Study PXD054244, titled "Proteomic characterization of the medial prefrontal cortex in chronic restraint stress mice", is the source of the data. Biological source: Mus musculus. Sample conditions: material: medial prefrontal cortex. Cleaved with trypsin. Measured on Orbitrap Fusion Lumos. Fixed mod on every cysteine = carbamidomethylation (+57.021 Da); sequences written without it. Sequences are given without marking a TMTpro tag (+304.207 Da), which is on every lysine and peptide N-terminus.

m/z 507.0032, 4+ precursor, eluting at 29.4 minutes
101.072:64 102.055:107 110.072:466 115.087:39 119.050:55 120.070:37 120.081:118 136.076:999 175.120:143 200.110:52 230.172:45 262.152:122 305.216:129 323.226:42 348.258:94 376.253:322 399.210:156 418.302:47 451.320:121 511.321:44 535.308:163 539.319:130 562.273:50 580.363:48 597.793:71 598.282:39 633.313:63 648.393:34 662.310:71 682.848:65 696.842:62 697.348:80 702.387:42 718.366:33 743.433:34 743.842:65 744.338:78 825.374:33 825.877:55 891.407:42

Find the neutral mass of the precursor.
The neutral mass is 2023.984 Da, from (m/z − 1.00728) × 4.

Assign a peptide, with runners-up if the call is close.
- AYYEFREEAYHSR (0.99)

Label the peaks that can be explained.
  175.120 y1
  262.152 y2
  399.210 y3
  200.110 y3 2+
  562.273 y4
  633.313 y5
  891.407 y7
  597.793 y9 2+
  662.310 y10 2+
  743.842 y11 2+
  825.374 y12 2+
  376.253 b1
  539.319 b2
  702.387 b3
  696.842 b8 2+
  744.338 y6-H2O
  348.258 a1
  511.321 a2
  102.055 imm. E
  110.072 imm. H
  120.081 imm. F
  136.076 imm. Y
  305.216 intact tag
  697.348 b8 2+ isotope
  825.877 y12 2+ isotope

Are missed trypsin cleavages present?
The sequence shows 1: after R6.